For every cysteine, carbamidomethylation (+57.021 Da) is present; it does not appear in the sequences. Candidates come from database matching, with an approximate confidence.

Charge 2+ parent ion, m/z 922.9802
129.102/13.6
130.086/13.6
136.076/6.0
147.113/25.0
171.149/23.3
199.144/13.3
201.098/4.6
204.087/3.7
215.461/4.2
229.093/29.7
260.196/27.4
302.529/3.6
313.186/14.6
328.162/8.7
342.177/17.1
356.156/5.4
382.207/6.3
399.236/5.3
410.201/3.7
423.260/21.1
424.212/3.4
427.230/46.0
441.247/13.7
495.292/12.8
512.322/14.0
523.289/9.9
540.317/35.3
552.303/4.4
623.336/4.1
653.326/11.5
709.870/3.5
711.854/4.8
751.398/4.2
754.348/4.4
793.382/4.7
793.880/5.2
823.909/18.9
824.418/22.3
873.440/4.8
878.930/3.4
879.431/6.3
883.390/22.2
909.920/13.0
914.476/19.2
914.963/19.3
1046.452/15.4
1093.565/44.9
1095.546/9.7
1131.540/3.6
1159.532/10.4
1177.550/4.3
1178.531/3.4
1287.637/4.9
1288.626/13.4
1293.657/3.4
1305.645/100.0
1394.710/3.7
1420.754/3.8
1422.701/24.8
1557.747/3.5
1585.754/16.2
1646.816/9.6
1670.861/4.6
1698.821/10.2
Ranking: {"VVNNIPDARDQAEYLK": "99%"}
Mods: none | Calculated mass: 1843.9428 Da | Bond coverage: 12 of 15 | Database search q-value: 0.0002 | From protein: Alkyl hydroperoxide reductase E (bcp, Q0RFQ6) | Residues: 132-147 | Protein's organism: Frankia alni | Measured neutral mass: 1843.946 Da | Stretches of unproven order: P6-D7, A8-D10
Assignments:
129.102/13.6 = y1-H2O
130.086/13.6 = y1-NH3
136.076/6.0 = Y immonium
147.113/25.0 = y1
171.149/23.3 = a2
199.144/13.3 = b2
201.098/4.6 = internal NN-CO
204.087/3.7 = none
215.461/4.2 = none
229.093/29.7 = internal NN
260.196/27.4 = y2
302.529/3.6 = none
313.186/14.6 = b3
328.162/8.7 = internal VNN
342.177/17.1 = internal NNI
356.156/5.4 = none
382.207/6.3 = none
399.236/5.3 = a4
410.201/3.7 = b4-NH3
423.260/21.1 = y3
424.212/3.4 = none
427.230/46.0 = b4
441.247/13.7 = internal VNNI
495.292/12.8 = none
512.322/14.0 = a5
523.289/9.9 = b5-NH3
540.317/35.3 = b5
552.303/4.4 = y4
623.336/4.1 = y5
653.326/11.5 = y11++
709.870/3.5 = y12++
711.854/4.8 = b13++
751.398/4.2 = y6
754.348/4.4 = none
793.382/4.7 = b14++
793.880/5.2 = b14++ M+1
823.909/18.9 = y14++
824.418/22.3 = y14++ M+1
873.440/4.8 = y15++
878.930/3.4 = none
879.431/6.3 = none
883.390/22.2 = none
909.920/13.0 = none
914.476/19.2 = prec-NH3++
914.963/19.3 = none
1046.452/15.4 = none
1093.565/44.9 = y9
1095.546/9.7 = none
1131.540/3.6 = none
1159.532/10.4 = none
1177.550/4.3 = none
1178.531/3.4 = none
1287.637/4.9 = y11-H2O
1288.626/13.4 = y11-NH3
1293.657/3.4 = b12
1305.645/100.0 = y11
1394.710/3.7 = a13
1420.754/3.8 = none
1422.701/24.8 = b13
1557.747/3.5 = none
1585.754/16.2 = b14
1646.816/9.6 = y14
1670.861/4.6 = none
1698.821/10.2 = none

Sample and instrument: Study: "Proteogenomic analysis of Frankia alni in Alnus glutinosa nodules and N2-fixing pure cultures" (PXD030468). Source species: Frankia alni. Experimental condition: strain: ACN14a. The protease here was trypsin. The peptides were measured on Q Exactive HF.